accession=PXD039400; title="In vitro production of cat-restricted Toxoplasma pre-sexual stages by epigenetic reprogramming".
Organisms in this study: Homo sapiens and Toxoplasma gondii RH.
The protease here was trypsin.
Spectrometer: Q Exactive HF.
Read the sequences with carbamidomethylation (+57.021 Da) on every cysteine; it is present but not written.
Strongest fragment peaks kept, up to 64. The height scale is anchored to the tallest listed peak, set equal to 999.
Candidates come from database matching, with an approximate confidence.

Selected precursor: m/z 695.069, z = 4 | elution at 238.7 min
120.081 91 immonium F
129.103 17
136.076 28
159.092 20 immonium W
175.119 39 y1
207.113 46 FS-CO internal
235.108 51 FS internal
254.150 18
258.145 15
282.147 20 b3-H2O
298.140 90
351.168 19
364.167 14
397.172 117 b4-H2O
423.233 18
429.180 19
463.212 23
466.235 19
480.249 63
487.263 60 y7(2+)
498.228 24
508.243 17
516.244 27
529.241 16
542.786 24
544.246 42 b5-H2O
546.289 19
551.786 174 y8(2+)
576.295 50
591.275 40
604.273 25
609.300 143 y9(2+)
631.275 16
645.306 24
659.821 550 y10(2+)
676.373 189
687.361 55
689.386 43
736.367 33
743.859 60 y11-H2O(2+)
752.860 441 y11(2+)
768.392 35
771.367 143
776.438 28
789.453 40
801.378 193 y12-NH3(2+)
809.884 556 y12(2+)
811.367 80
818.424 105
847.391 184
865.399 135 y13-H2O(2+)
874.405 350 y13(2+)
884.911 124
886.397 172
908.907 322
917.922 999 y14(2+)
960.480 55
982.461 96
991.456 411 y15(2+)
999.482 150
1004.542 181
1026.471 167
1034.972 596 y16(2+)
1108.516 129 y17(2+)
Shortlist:
#1 EGLDFFSFSENWTDEEREQQKR, probability 99%
Matched intensity: 65%
Cleavages seen: 12 of 21
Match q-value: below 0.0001
Measured neutral mass: 2776.247 Da